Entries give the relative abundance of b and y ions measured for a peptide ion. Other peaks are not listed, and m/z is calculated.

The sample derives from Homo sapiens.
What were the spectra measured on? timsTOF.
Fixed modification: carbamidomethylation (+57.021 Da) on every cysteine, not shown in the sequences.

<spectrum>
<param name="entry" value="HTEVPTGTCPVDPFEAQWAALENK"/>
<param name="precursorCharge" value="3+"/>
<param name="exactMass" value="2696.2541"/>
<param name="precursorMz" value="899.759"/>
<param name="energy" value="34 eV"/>
<data>
<ion moz="261.156" ab="260" ion="y2"/>
<ion moz="390.198" ab="497" ion="y3"/>
<ion moz="467.225" ab="488" ion="b4"/>
<ion moz="480.251" ab="351" ion="y8 2+"/>
<ion moz="492.216" ab="871" ion="b9 2+"/>
<ion moz="503.282" ab="315" ion="y4"/>
<ion moz="540.743" ab="347" ion="b10 2+"/>
<ion moz="574.320" ab="552" ion="y5"/>
<ion moz="590.277" ab="392" ion="b11 2+"/>
<ion moz="645.357" ab="388" ion="y6"/>
<ion moz="647.790" ab="557" ion="b12 2+"/>
<ion moz="653.825" ab="452" ion="y11 2+"/>
<ion moz="665.325" ab="607" ion="b6"/>
<ion moz="696.317" ab="374" ion="b13 2+"/>
<ion moz="702.351" ab="999" ion="y12 2+"/>
<ion moz="722.347" ab="164" ion="b7"/>
<ion moz="759.865" ab="579" ion="y13 2+"/>
<ion moz="823.394" ab="438" ion="b8"/>
<ion moz="831.436" ab="630" ion="y7"/>
<ion moz="834.372" ab="379" ion="b15 2+"/>
<ion moz="857.925" ab="433" ion="y15 2+"/>
<ion moz="869.891" ab="780" ion="b16 2+"/>
<ion moz="933.920" ab="265" ion="b17 2+"/>
<ion moz="937.941" ab="470" ion="y16 2+"/>
<ion moz="959.495" ab="315" ion="y8"/>
<ion moz="983.425" ab="488" ion="b9"/>
<ion moz="1026.960" ab="570" ion="b18 2+"/>
<ion moz="1030.532" ab="735" ion="y9"/>
<ion moz="1062.478" ab="497" ion="b19 2+"/>
<ion moz="1080.478" ab="438" ion="b10"/>
<ion moz="1097.997" ab="908" ion="b20 2+"/>
<ion moz="1116.026" ab="406" ion="y20 2+"/>
<ion moz="1154.539" ab="274" ion="b21 2+"/>
<ion moz="1159.574" ab="205" ion="y10"/>
<ion moz="1179.546" ab="333" ion="b11"/>
<ion moz="1219.060" ab="297" ion="b22 2+"/>
<ion moz="1294.573" ab="552" ion="b12"/>
<ion moz="1403.695" ab="114" ion="y12"/>
<ion moz="1518.722" ab="210" ion="y13"/>
<ion moz="1538.694" ab="255" ion="b14"/>
</data>
</spectrum>

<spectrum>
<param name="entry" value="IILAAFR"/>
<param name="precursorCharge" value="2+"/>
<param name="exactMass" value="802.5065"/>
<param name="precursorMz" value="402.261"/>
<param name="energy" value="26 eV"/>
<data>
<ion moz="227.175" ab="108" ion="b2"/>
<ion moz="322.187" ab="35" ion="y2"/>
<ion moz="393.224" ab="58" ion="y3"/>
<ion moz="464.262" ab="91" ion="y4"/>
<ion moz="577.346" ab="999" ion="y5"/>
<ion moz="690.430" ab="186" ion="y6"/>
</data>
</spectrum>

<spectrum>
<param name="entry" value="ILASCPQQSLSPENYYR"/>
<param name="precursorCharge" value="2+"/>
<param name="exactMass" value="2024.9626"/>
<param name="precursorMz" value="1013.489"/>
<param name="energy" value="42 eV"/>
<data>
<ion moz="227.175" ab="935" ion="b2"/>
<ion moz="545.275" ab="808" ion="b5"/>
<ion moz="615.289" ab="786" ion="y4"/>
<ion moz="744.331" ab="446" ion="y5"/>
<ion moz="841.384" ab="946" ion="y6"/>
<ion moz="898.445" ab="446" ion="b8"/>
<ion moz="928.416" ab="712" ion="y7"/>
<ion moz="985.477" ab="446" ion="b9"/>
<ion moz="1041.500" ab="999" ion="y8"/>
<ion moz="1098.561" ab="351" ion="b10"/>
<ion moz="1128.532" ab="903" ion="y9"/>
<ion moz="1185.593" ab="553" ion="b11"/>
<ion moz="1256.591" ab="489" ion="y10"/>
<ion moz="1411.689" ab="255" ion="b13"/>
<ion moz="1481.702" ab="457" ion="y12"/>
</data>
</spectrum>

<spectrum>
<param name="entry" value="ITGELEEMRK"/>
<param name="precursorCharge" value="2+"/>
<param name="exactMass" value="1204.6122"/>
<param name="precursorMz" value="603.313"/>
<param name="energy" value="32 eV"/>
<data>
<ion moz="215.139" ab="261" ion="b2"/>
<ion moz="303.214" ab="442" ion="y2"/>
<ion moz="401.203" ab="326" ion="b4"/>
<ion moz="434.254" ab="301" ion="y3"/>
<ion moz="563.297" ab="321" ion="y4"/>
<ion moz="692.340" ab="743" ion="y5"/>
<ion moz="805.424" ab="999" ion="y6"/>
<ion moz="934.466" ab="211" ion="y7"/>
<ion moz="991.488" ab="748" ion="y8"/>
<ion moz="1059.514" ab="261" ion="b9"/>
<ion moz="1092.535" ab="578" ion="y9"/>
</data>
</spectrum>

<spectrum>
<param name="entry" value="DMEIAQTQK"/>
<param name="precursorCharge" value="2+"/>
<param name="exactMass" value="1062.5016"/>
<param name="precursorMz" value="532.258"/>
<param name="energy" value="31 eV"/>
<data>
<ion moz="247.075" ab="135" ion="b2"/>
<ion moz="275.171" ab="166" ion="y2"/>
<ion moz="376.117" ab="349" ion="b3"/>
<ion moz="376.219" ab="153" ion="y3"/>
<ion moz="489.201" ab="113" ion="b4"/>
<ion moz="504.278" ab="147" ion="y4"/>
<ion moz="560.238" ab="116" ion="b5"/>
<ion moz="575.315" ab="999" ion="y5"/>
<ion moz="688.297" ab="126" ion="b6"/>
<ion moz="688.399" ab="553" ion="y6"/>
<ion moz="789.345" ab="144" ion="b7"/>
<ion moz="817.441" ab="609" ion="y7"/>
<ion moz="917.403" ab="119" ion="b8"/>
</data>
</spectrum>

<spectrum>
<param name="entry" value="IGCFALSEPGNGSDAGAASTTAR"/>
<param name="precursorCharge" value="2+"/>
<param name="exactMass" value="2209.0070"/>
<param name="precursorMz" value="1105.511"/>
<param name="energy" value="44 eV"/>
<data>
<ion moz="246.156" ab="810" ion="y2"/>
<ion moz="448.251" ab="864" ion="y4"/>
<ion moz="535.283" ab="999" ion="y5"/>
<ion moz="549.249" ab="405" ion="b5"/>
<ion moz="606.321" ab="792" ion="y6"/>
<ion moz="662.333" ab="576" ion="b6"/>
<ion moz="749.365" ab="873" ion="b7"/>
<ion moz="878.408" ab="513" ion="b8"/>
<ion moz="1064.497" ab="315" ion="y12"/>
<ion moz="1290.578" ab="333" ion="b13"/>
<ion moz="1332.614" ab="621" ion="y15"/>
<ion moz="1405.605" ab="504" ion="b14"/>
<ion moz="1461.656" ab="468" ion="y16"/>
<ion moz="1661.773" ab="522" ion="y18"/>
</data>
</spectrum>

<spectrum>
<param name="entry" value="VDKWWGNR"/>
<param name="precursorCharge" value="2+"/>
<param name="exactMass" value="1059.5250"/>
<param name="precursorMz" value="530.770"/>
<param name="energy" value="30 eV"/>
<data>
<ion moz="289.162" ab="72" ion="y2"/>
<ion moz="343.198" ab="87" ion="b3"/>
<ion moz="346.183" ab="141" ion="y3"/>
<ion moz="529.277" ab="235" ion="b4"/>
<ion moz="532.263" ab="999" ion="y4"/>
<ion moz="715.356" ab="69" ion="b5"/>
<ion moz="718.342" ab="726" ion="y5"/>
<ion moz="846.437" ab="101" ion="y6"/>
<ion moz="886.421" ab="101" ion="b7"/>
<ion moz="961.464" ab="132" ion="y7"/>
</data>
</spectrum>

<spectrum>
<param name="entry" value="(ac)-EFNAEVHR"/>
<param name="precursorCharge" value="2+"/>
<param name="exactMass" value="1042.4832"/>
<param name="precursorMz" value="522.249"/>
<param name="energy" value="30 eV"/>
<data>
<ion moz="312.178" ab="299" ion="y2"/>
<ion moz="319.129" ab="371" ion="b2"/>
<ion moz="411.246" ab="244" ion="y3"/>
<ion moz="433.172" ab="75" ion="b3"/>
<ion moz="504.209" ab="77" ion="b4"/>
<ion moz="540.289" ab="289" ion="y4"/>
<ion moz="611.326" ab="730" ion="y5"/>
<ion moz="725.369" ab="999" ion="y6"/>
<ion moz="869.379" ab="115" ion="b7"/>
<ion moz="872.437" ab="272" ion="y7"/>
</data>
</spectrum>

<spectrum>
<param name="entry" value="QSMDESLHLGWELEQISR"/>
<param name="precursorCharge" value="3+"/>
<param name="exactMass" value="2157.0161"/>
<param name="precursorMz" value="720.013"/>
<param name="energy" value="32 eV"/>
<data>
<ion moz="373.214" ab="638" ion="y6 2+"/>
<ion moz="375.235" ab="319" ion="y3"/>
<ion moz="464.695" ab="721" ion="b8 2+"/>
<ion moz="503.294" ab="999" ion="y4"/>
<ion moz="559.285" ab="819" ion="y9 2+"/>
<ion moz="632.336" ab="465" ion="y5"/>
<ion moz="684.357" ab="930" ion="y11 2+"/>
<ion moz="745.420" ab="361" ion="y6"/>
<ion moz="784.415" ab="680" ion="y13 2+"/>
<ion moz="874.463" ab="305" ion="y7"/>
<ion moz="906.450" ab="333" ion="y15 2+"/>
<ion moz="971.970" ab="603" ion="y16 2+"/>
<ion moz="1060.542" ab="264" ion="y8"/>
<ion moz="1117.564" ab="416" ion="y9"/>
</data>
</spectrum>

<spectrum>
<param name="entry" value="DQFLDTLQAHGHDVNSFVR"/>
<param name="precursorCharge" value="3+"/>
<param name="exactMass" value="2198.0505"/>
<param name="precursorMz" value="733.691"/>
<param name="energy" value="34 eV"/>
<data>
<ion moz="244.093" ab="999" ion="b2"/>
<ion moz="391.161" ab="356" ion="b3"/>
<ion moz="504.245" ab="420" ion="b4"/>
<ion moz="508.288" ab="126" ion="y4"/>
<ion moz="584.286" ab="618" ion="y10 2+"/>
<ion moz="585.283" ab="97" ion="b10 2+"/>
<ion moz="619.272" ab="359" ion="b5"/>
<ion moz="619.805" ab="309" ion="y11 2+"/>
<ion moz="622.331" ab="126" ion="y5"/>
<ion moz="683.834" ab="223" ion="y12 2+"/>
<ion moz="720.320" ab="169" ion="b6"/>
<ion moz="721.399" ab="201" ion="y6"/>
<ion moz="740.376" ab="305" ion="y13 2+"/>
<ion moz="790.900" ab="611" ion="y14 2+"/>
<ion moz="833.404" ab="97" ion="b7"/>
<ion moz="836.426" ab="374" ion="y7"/>
<ion moz="848.414" ab="862" ion="y15 2+"/>
<ion moz="904.956" ab="406" ion="y16 2+"/>
<ion moz="961.463" ab="334" ion="b8"/>
<ion moz="973.485" ab="176" ion="y8"/>
<ion moz="978.490" ab="816" ion="y17 2+"/>
<ion moz="1030.506" ab="151" ion="y9"/>
<ion moz="1032.500" ab="345" ion="b9"/>
<ion moz="1167.565" ab="165" ion="y10"/>
<ion moz="1238.603" ab="244" ion="y11"/>
</data>
</spectrum>

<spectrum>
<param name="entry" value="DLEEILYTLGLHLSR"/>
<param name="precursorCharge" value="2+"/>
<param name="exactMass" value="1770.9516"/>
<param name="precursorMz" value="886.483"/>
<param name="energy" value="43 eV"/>
<data>
<ion moz="358.161" ab="834" ion="b3"/>
<ion moz="375.235" ab="603" ion="y3"/>
<ion moz="487.203" ab="801" ion="b4"/>
<ion moz="512.294" ab="316" ion="y4"/>
<ion moz="600.288" ab="650" ion="b5"/>
<ion moz="625.378" ab="462" ion="y5"/>
<ion moz="682.399" ab="344" ion="y6"/>
<ion moz="713.372" ab="533" ion="b6"/>
<ion moz="795.484" ab="363" ion="y7"/>
<ion moz="876.435" ab="386" ion="b7"/>
<ion moz="896.531" ab="415" ion="y8"/>
<ion moz="977.483" ab="184" ion="b8"/>
<ion moz="1059.595" ab="999" ion="y9"/>
<ion moz="1147.588" ab="146" ion="b10"/>
<ion moz="1172.679" ab="184" ion="y10"/>
<ion moz="1285.763" ab="400" ion="y11"/>
<ion moz="1397.731" ab="396" ion="b12"/>
<ion moz="1543.848" ab="226" ion="y13"/>
</data>
</spectrum>

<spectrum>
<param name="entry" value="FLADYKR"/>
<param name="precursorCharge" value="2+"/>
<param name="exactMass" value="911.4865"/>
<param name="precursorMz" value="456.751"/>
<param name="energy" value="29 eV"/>
<data>
<ion moz="261.160" ab="73" ion="b2"/>
<ion moz="303.214" ab="19" ion="y2"/>
<ion moz="332.197" ab="34" ion="b3"/>
<ion moz="447.224" ab="51" ion="b4"/>
<ion moz="466.277" ab="133" ion="y3"/>
<ion moz="581.304" ab="133" ion="y4"/>
<ion moz="652.341" ab="999" ion="y5"/>
<ion moz="765.425" ab="123" ion="y6"/>
</data>
</spectrum>

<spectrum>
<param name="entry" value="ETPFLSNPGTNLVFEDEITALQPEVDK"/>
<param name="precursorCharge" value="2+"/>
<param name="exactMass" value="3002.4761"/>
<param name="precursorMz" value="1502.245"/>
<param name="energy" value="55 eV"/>
<data>
<ion moz="587.304" ab="838" ion="y5"/>
<ion moz="588.303" ab="500" ion="b5"/>
<ion moz="675.335" ab="577" ion="b6"/>
<ion moz="715.362" ab="346" ion="y6"/>
<ion moz="828.446" ab="761" ion="y7"/>
<ion moz="1000.531" ab="999" ion="y9"/>
<ion moz="1044.500" ab="384" ion="b10"/>
<ion moz="1113.615" ab="377" ion="y10"/>
<ion moz="1158.543" ab="284" ion="b11"/>
<ion moz="1242.658" ab="384" ion="y11"/>
<ion moz="1271.627" ab="507" ion="b12"/>
<ion moz="1357.685" ab="799" ion="y12"/>
<ion moz="1370.695" ab="223" ion="b13"/>
<ion moz="1486.727" ab="430" ion="y13"/>
</data>
</spectrum>